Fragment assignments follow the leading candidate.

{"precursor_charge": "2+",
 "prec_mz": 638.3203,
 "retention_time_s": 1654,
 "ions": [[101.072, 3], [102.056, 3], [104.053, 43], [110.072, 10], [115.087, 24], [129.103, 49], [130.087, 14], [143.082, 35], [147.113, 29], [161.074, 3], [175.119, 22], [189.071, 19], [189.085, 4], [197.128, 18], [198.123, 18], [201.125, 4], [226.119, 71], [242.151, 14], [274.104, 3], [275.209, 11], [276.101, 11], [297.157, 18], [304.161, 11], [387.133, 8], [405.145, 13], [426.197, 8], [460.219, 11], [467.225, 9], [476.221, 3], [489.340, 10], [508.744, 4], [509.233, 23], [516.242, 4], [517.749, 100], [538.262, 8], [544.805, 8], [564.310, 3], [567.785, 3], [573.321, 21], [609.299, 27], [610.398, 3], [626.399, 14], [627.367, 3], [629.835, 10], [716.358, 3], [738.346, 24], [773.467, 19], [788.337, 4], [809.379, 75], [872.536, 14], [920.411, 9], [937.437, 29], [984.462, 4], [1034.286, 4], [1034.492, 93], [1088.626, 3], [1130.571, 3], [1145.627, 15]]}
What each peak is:
175.119: y1
304.161: y2
467.225: y3
538.262: y4
609.299: y5
738.346: y6
809.379: y7
937.437: y8
1034.492: y9
517.749: y9 2+
143.082: b2
242.151: b3
920.411: y8-NH3
460.219: y8-H2O 2+
508.744: y9-H2O 2+
509.233: y9-NH3 2+
115.087: a2
197.128: int VP
198.123: int PQ-CO
226.119: int PQ
297.157: int PQA
426.197: int PQAE
101.072: immonium Q
102.056: immonium E
Top hit: AAVPQAEAAYER
Probability: 0.99
Other possibilities: none
Chemical formula: C55H86N16O19
Calculated monoisotopic mass: 1274.6255 Da
Backbone bonds with an ion: 10 of 11
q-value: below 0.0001
Protein's organism: Paracoccus denitrificans
Observed mass: 1274.626 Da
Residues whose order the peaks leave open: none

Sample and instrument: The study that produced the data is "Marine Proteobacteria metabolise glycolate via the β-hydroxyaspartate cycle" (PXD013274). In terms of species, the sample is from Paracoccus denitrificans PD1222. Recorded for this sample: strain: PD1222; material: cells; time: mid-exponential phase; extract: SDS lysate, tryptic peptides (SP3). The enzyme used for digestion was trypsin. Acquired on Q Exactive.